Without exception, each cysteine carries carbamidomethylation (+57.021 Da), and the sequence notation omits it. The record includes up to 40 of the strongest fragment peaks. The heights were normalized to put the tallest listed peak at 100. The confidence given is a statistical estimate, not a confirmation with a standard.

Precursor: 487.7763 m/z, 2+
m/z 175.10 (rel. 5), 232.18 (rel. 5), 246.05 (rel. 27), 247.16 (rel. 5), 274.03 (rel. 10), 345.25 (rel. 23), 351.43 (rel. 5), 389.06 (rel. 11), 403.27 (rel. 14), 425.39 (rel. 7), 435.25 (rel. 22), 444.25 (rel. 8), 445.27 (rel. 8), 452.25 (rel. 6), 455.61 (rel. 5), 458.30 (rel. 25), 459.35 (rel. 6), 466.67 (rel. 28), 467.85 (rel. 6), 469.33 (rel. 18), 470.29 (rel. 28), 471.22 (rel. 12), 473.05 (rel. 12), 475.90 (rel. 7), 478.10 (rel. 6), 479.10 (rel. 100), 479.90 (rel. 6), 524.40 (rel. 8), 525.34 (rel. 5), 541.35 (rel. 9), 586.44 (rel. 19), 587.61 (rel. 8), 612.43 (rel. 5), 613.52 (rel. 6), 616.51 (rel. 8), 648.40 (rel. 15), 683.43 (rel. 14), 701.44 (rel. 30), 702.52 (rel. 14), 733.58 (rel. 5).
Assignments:
| m/z | ion |
|---|---|
| 479.10 | precursor-H2O 2+ |
| 701.44 | y6 |
| 246.05 | a2 |
| 458.30 | y4 |
| 345.25 | y3 |
| 586.44 | y5 |
| 683.43 | y6-H2O |
| 702.52 | y6 iso1 |
| 389.06 | b3 |
| 274.03 | b2 |
| 587.61 | y5 iso1 |
| 459.35 | y4 iso1 |
| 232.18 | y2 |
| 175.10 | y1 |
| 612.43 | b5-H2O |
First choice: CIDKIIGR (prob. 0.99)
PTMs: only the fixed ones; Molecular formula: C41H75N13O12S; Theoretical neutral mass: 973.5379 Da; Precursor mass error: +0.2 ppm; Intensity explained: 54%; Taxon: Mus musculus; Order taken from the database: C1-I2

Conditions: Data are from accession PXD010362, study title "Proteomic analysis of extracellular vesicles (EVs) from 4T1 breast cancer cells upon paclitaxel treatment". The specimen is from Mus musculus. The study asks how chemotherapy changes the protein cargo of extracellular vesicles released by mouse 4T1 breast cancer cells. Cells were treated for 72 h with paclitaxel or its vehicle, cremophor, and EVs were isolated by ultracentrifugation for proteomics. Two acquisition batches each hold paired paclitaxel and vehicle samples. The sample: strain: 4T1; material: extracellular vesicles; treatment: paclitaxel; time: 72 h; medium: EV-depleted medium with 5% FBS. The mass spectrometer was LTQ Orbitrap Elite. Expect fragment mass errors of up to 0.5 m/z.